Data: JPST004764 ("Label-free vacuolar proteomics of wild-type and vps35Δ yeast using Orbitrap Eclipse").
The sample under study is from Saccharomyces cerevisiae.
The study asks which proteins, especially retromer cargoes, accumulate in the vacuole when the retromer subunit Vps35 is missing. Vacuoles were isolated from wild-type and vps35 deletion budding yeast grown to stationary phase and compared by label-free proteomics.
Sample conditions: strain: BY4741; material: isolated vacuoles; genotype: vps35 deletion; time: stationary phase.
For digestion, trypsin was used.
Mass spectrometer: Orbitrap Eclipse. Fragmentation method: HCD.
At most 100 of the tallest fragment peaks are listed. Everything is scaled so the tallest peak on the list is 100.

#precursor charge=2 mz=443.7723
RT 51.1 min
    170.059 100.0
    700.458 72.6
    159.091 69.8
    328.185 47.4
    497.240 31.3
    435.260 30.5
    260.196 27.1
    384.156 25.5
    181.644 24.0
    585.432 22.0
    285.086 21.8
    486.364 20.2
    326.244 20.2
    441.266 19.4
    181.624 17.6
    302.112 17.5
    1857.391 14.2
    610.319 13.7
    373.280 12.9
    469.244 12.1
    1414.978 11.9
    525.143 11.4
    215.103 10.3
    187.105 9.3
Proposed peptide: WDVLLIK
How sure: 0.99
Matched intensity: 57%; Cleavages seen: 5 of 6; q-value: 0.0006; Source protein: Probable dolichyl-phosphate-mannose--protein mannosyltransferase 7 (PMT7, Q06644); Measured neutral mass: 885.530 Da
Labelled peaks: y2 = 260.196; y3 = 373.280; y4 = 486.364; y5 = 585.432; y6 = 700.458; b2 = 302.112; p-NH3²⁺ = 435.260; internal DV-CO = 187.105; internal DV = 215.103; internal VLL = 326.244; internal DVL = 328.185; internal DVLL = 441.266; W immonium = 159.091